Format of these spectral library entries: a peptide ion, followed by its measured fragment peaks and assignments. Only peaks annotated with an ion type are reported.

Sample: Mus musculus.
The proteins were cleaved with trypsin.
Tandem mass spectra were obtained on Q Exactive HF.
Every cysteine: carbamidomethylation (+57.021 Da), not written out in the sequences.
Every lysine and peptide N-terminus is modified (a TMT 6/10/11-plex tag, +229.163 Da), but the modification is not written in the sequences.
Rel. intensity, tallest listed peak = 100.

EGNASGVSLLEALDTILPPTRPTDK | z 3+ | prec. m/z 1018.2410
[201.124]=9 "SL internal"
[215.139]=9 "TI internal"
[230.171]=100 "tag ion"
[243.134]=16 "LE internal"
[314.172]=10 "LEA internal"
[331.218]=16 "a1"
[359.213]=24 "b1"
[376.276]=90 "y1"
[416.234]=11 "b2"
[443.253]=9 "SLLE internal"
[452.262]=10 "PPTR internal"
[502.284]=10 "a3"
[530.279]=32 "b3"
[562.320]=17 "y8-NH3^2+"
[570.834]=52 "y8^2+"
[573.322]=15 "a4"
[601.316]=27 "b4"
[627.373]=14 "y9^2+"
[688.347]=32 "b5"
[689.407]=34 "y4"
[734.442]=27 "y11^2+"
[745.370]=59 "b6"
[816.443]=23 "a7"
[844.438]=55 "b7"
[913.459]=39 "b8-H2O"
[931.470]=57 "b8"
[1026.550]=16 "b9-H2O"
[1043.608]=11 "y7"
[1044.552]=44 "b9"
[1123.636]=23 "y8-NH3"
[1140.659]=86 "y8"
[1157.640]=22 "b10"
[1253.744]=22 "y9"
[1286.682]=24 "b11"
[1357.719]=13 "b12"
[1467.874]=13 "y11"
[1582.898]=10 "y12"
[1585.834]=10 "b14"
Confidence in the match: near certain

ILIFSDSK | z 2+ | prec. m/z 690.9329
[120.081]=8 "imm(F)"
[199.181]=2 "LI-CO internal"
[203.067]=3 "SD internal"
[227.176]=2 "LI internal"
[230.171]=100 "tag ion"
[261.160]=2 "IF internal"
[315.260]=24 "a1"
[343.255]=38 "b1"
[376.276]=23 "y1"
[428.345]=4 "a2"
[445.299]=2 "y2-H2O"
[456.339]=41 "b2"
[463.309]=35 "y2"
[541.429]=3 "a3"
[569.424]=18 "b3"
[578.336]=6 "y3"
[665.369]=11 "y4"
[688.497]=2 "a4"
[716.495]=5 "b4"
[812.437]=16 "y5"
[918.553]=7 "b6"
[925.521]=9 "y6"
[1038.604]=10 "y7"
Confidence in the match: near certain

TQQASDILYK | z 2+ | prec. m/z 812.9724
[101.072]=5 "imm(Q)"
[136.076]=6 "imm(Y)"
[230.171]=100 "tag ion"
[303.223]=10 "a1"
[331.218]=19 "b1"
[376.276]=40 "y1"
[431.282]=6 "a2"
[441.267]=3 "b2-H2O"
[459.277]=19 "b2"
[539.340]=27 "y2"
[559.341]=12 "a3"
[587.336]=23 "b3"
[630.383]=7 "a4"
[652.425]=18 "y3"
[658.372]=11 "b4"
[745.406]=7 "b5"
[765.509]=14 "y4"
[804.460]=3 "precursor-NH3^2+"
[842.420]=4 "b6-H2O"
[843.406]=5 "b6-NH3"
[860.433]=61 "b6"
[880.539]=4 "y5"
[945.521]=4 "a7"
[967.569]=6 "y6"
[973.518]=17 "b7"
[1038.606]=6 "y7"
[1086.601]=11 "b8"
[1249.664]=3 "b9"
Confidence in the match: near certain

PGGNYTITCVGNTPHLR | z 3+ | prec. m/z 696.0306
[110.072]=9 "imm(H)"
[133.043]=11 "imm(C(cam))"
[136.076]=41 "imm(Y)"
[175.119]=33 "y1"
[207.124]=5 "PH-CO internal"
[230.170]=100 "tag ion"
[235.119]=21 "PH internal"
[262.087]=7 "TC internal"
[288.204]=7 "y2"
[384.245]=7 "b2"
[408.236]=6 "y3-NH3"
[441.266]=9 "b3"
[505.289]=11 "y4-NH3"
[522.316]=24 "y4"
[527.314]=9 "a4"
[555.310]=68 "b4"
[623.363]=7 "y5"
[690.379]=26 "a5"
[718.373]=41 "b5"
[737.407]=7 "y6"
[777.401]=10 "y7-NH3"
[791.427]=13 "a6"
[794.429]=41 "y7"
[801.411]=29 "b6-H2O"
[819.422]=46 "b6"
[893.497]=16 "y8"
[932.506]=9 "b7"
[1015.544]=8 "b8-H2O"
[1033.558]=6 "b8"
[1053.526]=13 "y9"
[1154.576]=14 "y10"
Confidence in the match: near certain

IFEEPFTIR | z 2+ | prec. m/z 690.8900
[102.056]=8 "imm(E)"
[112.088]=5 "imm(R-NH3)"
[120.081]=17 "imm(F)"
[158.093]=11 "y1-NH3"
[175.119]=51 "y1"
[187.144]=17 "TI-CO internal"
[215.140]=8 "TI internal"
[217.134]=12 "PF-CO internal"
[230.171]=100 "tag ion"
[231.113]=3 "FT-H2O internal"
[245.129]=11 "PF internal"
[249.124]=8 "FT internal"
[259.092]=4 "EE internal"
[271.177]=7 "y2-NH3"
[277.119]=9 "FE internal"
[288.204]=7 "y2"
[315.260]=28 "a1"
[328.166]=15 "PFT-H2O internal"
[343.255]=31 "b1"
[346.176]=19 "PFT internal"
[372.225]=6 "y3-NH3"
[406.161]=5 "FEE internal"
[490.324]=21 "b2"
[591.372]=6 "a3"
[616.346]=11 "y5-NH3"
[619.366]=34 "b3"
[633.373]=51 "y5"
[720.415]=16 "a4"
[748.410]=61 "b4"
[762.417]=13 "y6"
[845.465]=6 "b5"
[891.457]=5 "y7"
[964.532]=5 "a6"
[992.530]=8 "b6"
[1038.528]=18 "y8"
[1075.563]=4 "b7-H2O"
Confidence in the match: near certain

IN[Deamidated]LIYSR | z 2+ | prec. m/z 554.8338
[112.088]=9 "imm(R-NH3)"
[136.076]=36 "imm(Y)"
[158.093]=16 "y1-NH3"
[175.119]=37 "y1"
[199.181]=7 "LI-CO internal"
[201.124]=5 "N[Deamidated]L-CO internal"
[223.108]=5 "YS-CO internal"
[227.176]=7 "LI internal"
[229.119]=8 "N[Deamidated]L internal"
[230.171]=100 "tag ion"
[245.125]=14 "y2-NH3"
[251.103]=5 "YS internal"
[262.152]=6 "y2"
[315.260]=16 "a1"
[342.202]=4 "N[Deamidated]LI internal"
[343.255]=15 "b1"
[408.188]=18 "y3-NH3"
[425.215]=6 "y3"
[458.282]=65 "b2"
[538.299]=4 "y4"
[571.367]=37 "b3"
[633.372]=5 "y5-H2O"
[651.384]=60 "y5"
[656.454]=4 "a4"
[684.450]=14 "b4"
[749.385]=6 "y6-NH3"
[766.411]=23 "y6"
Confidence in the match: near certain